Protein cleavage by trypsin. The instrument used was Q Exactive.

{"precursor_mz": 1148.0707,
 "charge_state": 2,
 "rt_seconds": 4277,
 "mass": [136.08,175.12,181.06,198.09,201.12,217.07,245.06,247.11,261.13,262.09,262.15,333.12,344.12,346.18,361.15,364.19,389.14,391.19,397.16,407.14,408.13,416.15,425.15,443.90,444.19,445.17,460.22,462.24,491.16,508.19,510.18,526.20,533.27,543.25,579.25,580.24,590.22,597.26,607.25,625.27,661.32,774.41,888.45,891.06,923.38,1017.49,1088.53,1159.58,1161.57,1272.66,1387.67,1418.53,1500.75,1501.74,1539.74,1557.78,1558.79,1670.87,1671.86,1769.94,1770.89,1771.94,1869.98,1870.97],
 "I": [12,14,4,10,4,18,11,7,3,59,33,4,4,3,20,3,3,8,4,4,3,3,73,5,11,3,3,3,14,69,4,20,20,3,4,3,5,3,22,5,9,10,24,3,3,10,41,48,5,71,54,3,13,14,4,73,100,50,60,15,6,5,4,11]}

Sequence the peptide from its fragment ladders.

Taking the precursor at m/z 1148.0707 with its charge of 2+, we get a neutral mass of 2294.127 Da.

y series (read from the C-terminus; start 19.018, water plus a proton):
y1 175.12: +156.10 = R
y2 262.15: +87.03 = S
y3 391.19: +129.04 = E
y4 462.24: +71.05 = A
y5 533.27: +71.03 = A
y6 661.32: +128.05 = Q
y7 774.41: +113.09 = L/I
y8 888.45: +114.04 = N
y9 1017.49: +129.04 = E
y10 1088.53: +71.04 = A
y11 1159.58: +71.05 = A
y12 1272.66: +113.08 = L/I
y13 1387.67: +115.01 = D
y14 1500.75: +113.08 = L/I
y15 1557.78: +57.03 = G
y16 1670.87: +113.09 = L/I
y17 1769.94: +99.07 = V
y18 1870.97: +101.03 = T
Mass difference, last y ion to MH+: 424.16 = a gap, not read here

b ions in order from the N-terminus, measured from a proton (1.007):
b2 262.09: +261.08 = possibly C(+57.02) + T, or M(+15.99) + N
b3 425.15: +163.06 = Y
b4 526.20: +101.05 = T
b5 625.27: +99.07 = V

Putting the steps together: (261.08 Da)YTVLGLDLAAENLQAAESR. This is not a full sequence. L is written for L/I.

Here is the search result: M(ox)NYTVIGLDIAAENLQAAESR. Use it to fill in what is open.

- M(ox)N: calculated 261.078, observed 261.08
Peptide mass: 2294.121 Da (calculated).

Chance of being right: 0.99
What each peak is: [(136.08, "imm. Y"), (175.12, "y1"), (198.09, "b2-64"), (201.12, "internal-TV"), (245.06, "b2-17"), (262.09, "b2"), (262.15, "y2"), (346.18, "internal-YTV-18"), (361.15, "b3-64"), (364.19, "internal-YTV"), (391.19, "y3"), (397.16, "a3"), (407.14, "b3-18"), (408.13, "b3-17"), (425.15, "b3"), (462.24, "y4"), (508.19, "b4-18"), (526.20, "b4"), (533.27, "y5"), (607.25, "b5-18"), (625.27, "b5"), (661.32, "y6"), (774.41, "y7"), (888.45, "y8"), (1017.49, "y9"), (1088.53, "y10"), (1159.58, "y11"), (1272.66, "y12"), (1387.67, "y13"), (1500.75, "y14"), (1501.74, "y14 M+1"), (1557.78, "y15"), (1558.79, "y15 M+1"), (1670.87, "y16"), (1769.94, "y17"), (1870.97, "y18")]